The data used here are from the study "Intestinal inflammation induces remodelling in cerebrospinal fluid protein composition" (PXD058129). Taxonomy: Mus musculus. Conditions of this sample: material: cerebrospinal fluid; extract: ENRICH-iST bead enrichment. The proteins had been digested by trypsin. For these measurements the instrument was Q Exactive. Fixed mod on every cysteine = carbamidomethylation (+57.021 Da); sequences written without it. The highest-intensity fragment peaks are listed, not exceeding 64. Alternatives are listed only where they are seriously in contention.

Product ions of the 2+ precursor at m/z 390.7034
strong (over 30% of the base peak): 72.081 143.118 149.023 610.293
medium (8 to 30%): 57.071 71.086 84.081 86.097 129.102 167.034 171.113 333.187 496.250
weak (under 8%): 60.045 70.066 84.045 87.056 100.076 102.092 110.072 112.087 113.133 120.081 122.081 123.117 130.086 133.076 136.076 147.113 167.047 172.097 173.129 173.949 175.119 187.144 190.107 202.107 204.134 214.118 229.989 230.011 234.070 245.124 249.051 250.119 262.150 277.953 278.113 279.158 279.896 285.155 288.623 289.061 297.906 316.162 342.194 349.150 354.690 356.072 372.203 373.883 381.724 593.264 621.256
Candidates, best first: {"AVNYASR": "98%"}
Mods: none; Error: -0.5 ppm; Explained intensity: 47%; Source protein: Inter alpha-trypsin inhibitor, heavy chain 4 (Itih4, A6X935); Order taken from the database: A1-V2
Annotation: 60.05 [S immonium], 72.08 [V immonium], 87.06 [N immonium], 112.09 [R-NH3 immonium], 136.08 [Y immonium], 143.12 [a2], 171.11 [b2], 175.12 [y1], 214.12 [internal VN], 245.12 [y2-NH3], 250.12 [internal NY-CO], 262.15 [y2], 278.11 [internal NY], 285.16 [b3], 316.16 [y3-NH3], 333.19 [y3], 349.15 [internal NYA], 496.25 [y4], 593.26 [y5-NH3], 610.29 [y5]